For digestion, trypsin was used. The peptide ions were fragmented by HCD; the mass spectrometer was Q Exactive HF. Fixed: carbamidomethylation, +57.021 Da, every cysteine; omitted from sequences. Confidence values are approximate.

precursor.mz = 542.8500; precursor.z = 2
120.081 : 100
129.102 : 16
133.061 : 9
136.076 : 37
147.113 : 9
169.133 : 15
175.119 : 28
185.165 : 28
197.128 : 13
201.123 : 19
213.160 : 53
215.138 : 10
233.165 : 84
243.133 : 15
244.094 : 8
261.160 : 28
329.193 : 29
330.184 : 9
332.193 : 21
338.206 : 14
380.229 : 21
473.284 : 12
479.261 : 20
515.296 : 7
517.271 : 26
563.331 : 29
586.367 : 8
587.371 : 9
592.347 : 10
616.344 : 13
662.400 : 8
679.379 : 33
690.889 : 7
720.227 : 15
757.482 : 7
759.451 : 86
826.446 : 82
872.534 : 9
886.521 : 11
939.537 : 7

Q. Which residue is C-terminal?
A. Arginine, written R.

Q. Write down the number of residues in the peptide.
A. 10 residues.

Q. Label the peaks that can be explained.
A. y1+ +R (175.119), y5+ (563.331), y6+ +V (662.400), y7+ +P (759.451), y7++ (380.229), y8+ +I (872.534), b2+ +VL (213.160), a2+ (185.165), immonium F (120.081)

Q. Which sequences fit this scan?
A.
1. VLIPVFALGR [99%]
Further peaks fit a co-eluting peptide: FLFSLFGQK (2+, m/z 543.81): y1+ (147.113), b2+ (261.160), y3+ (332.193), y4+ (479.261), y5+ (592.347), y6+ (679.379), y7+ (826.446)